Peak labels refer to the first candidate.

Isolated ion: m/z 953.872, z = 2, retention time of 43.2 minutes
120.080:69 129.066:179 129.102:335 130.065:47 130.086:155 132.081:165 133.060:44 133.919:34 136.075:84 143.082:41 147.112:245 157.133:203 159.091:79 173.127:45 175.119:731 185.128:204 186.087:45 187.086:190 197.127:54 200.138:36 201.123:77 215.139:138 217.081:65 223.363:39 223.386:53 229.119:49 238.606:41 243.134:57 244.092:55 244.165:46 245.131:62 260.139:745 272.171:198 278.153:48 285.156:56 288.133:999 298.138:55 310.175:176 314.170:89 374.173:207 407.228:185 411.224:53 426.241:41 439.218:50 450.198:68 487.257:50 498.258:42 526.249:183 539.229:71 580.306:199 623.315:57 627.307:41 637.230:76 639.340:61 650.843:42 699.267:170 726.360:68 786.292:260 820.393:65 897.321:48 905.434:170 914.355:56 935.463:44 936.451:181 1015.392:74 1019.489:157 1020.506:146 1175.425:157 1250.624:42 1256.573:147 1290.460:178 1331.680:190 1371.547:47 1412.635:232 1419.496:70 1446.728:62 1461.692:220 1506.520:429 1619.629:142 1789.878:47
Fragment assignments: 147.11 is y1 +K, 278.15 is y2 +M, 539.23 is y4 +TC(cam), 699.27 is y5 +C(cam), 786.29 is y6 +S, 914.36 is y7 +Q, 1015.39 is y8 +T, 1175.43 is y9 +C(cam), 1290.46 is y10 +D, 1419.50 is y11 +E, 1506.52 is y12 +S, 1619.63 is y13 +I, 288.13 is b2 +TW, 129.10 is y1-18, 130.09 is y1-17, 897.32 is y7-17, 637.23 is y10-17^2, 260.14 is a2, 159.09 is immonium W
Leading candidate: TWISEDC(cam)TQSC(cam)TC(cam)MK, very strong, 99%
Elemental formula: C75H119N21O29S4; Explained intensity: 40%; Bonds covered: 12 of 14; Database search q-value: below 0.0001; Order taken from the database: T1-W2, T12-C13

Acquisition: The sample material stems from Mus musculus. Proteomic profiling of mouse male germ cells isolated at nine sub-stages of spermatogenesis, from spermatogonia through meiosis to round spermatids. Each sample's peptides were split into five high-pH fractions and each fraction was analysed three times. Recorded for this sample: material: male germ cells; time: round spermatids; fraction: fraction 1. Proteins were cut into peptides with trypsin. Instrument = Q Exactive HF; fragmentation = HCD.